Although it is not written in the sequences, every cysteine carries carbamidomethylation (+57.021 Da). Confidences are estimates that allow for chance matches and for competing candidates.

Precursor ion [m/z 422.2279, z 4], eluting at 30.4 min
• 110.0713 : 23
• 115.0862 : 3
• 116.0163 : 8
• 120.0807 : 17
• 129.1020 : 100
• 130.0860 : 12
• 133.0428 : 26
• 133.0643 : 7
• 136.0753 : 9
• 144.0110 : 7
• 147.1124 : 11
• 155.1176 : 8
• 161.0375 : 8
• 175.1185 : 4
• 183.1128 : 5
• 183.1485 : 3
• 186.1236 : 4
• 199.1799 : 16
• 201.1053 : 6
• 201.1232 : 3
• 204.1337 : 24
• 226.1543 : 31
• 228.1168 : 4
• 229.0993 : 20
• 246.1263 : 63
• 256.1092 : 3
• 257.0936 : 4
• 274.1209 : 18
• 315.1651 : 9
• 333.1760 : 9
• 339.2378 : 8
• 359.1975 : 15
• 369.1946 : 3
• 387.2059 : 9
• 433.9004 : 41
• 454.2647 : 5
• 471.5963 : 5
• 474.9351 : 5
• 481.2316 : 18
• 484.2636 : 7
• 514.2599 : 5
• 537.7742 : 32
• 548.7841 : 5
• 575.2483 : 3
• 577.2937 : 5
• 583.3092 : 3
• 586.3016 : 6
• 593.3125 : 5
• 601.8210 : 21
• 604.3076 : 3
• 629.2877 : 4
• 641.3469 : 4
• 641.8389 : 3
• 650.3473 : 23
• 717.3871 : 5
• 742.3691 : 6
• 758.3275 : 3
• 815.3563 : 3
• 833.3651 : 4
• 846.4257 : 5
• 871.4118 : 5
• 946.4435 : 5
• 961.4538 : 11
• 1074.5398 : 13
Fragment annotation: 147.1124 y1; 204.1337 y2; 333.1760 y3; 604.3076 y5; 717.3871 y6; 359.1975 y6 2+; 846.4257 y7; 961.4538 y8; 481.2316 y8 2+; 1074.5398 y9; 537.7742 y9 2+; 601.8210 y10 2+; 650.3473 y11 2+; 433.9004 y11 3+; 471.5963 y12 3+; 274.1209 b2; 387.2059 b3; 129.1020 y1-H2O; 130.0860 y1-NH3; 186.1236 y2-H2O; 315.1651 y3-H2O; 593.3125 y10-NH3 2+; 641.3469 y11-H2O 2+; 641.8389 y11-NH3 2+; 256.1092 b2-H2O; 369.1946 b3-H2O; 133.0428 a1; 246.1263 a2; 226.1543 int. PK; 339.2378 int. LPK; 454.2647 int. PKLD; 514.2599 int. DELR; 583.3092 int. PKLDE
Putative peptide: CLLPKLDELRDEGK
Confidence in the match: very high
Elemental formula: C72H124N20O24S | Theoretical neutral mass: 1684.8818 Da | Error: +0.4 ppm | Species: Homo sapiens

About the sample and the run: Sample: Homo sapiens. Fragmentation method: HCD.